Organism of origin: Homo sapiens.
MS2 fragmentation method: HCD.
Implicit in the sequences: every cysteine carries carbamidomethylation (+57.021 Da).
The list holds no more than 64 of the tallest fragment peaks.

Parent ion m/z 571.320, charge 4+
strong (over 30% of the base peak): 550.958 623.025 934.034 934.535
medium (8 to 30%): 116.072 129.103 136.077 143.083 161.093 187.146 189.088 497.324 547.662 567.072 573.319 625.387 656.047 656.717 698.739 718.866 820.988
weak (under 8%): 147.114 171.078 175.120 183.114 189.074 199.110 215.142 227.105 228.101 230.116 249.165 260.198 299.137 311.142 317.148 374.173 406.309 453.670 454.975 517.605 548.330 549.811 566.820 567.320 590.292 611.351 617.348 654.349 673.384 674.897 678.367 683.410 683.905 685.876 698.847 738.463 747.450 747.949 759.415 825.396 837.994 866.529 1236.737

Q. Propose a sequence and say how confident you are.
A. STGAVPEFKEEKLQLQPKPR, probable

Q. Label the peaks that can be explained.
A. y1 175.120, y4 497.324, y4++ 249.165, y5 625.387, y6 738.463, y7 866.529, y12++ 747.450, y13++ 820.988, y13+++ 547.662, y15++ 934.034, y15+++ 623.025, y16+++ 656.047, y18+++ 698.739, b2 189.088, b4 317.148, b2-H2O 171.078, b3-H2O 228.101, b4-H2O 299.137, a2 161.093, prec-H2O++++ 566.820, prec-NH3++++ 567.072, int(PE-CO) 199.110, int(PE) 227.105, int(TGA) 230.116, int(PEF) 374.173, prec-NH3++++ iso1 567.320, y12++ iso1 747.949, y15++ iso1 934.535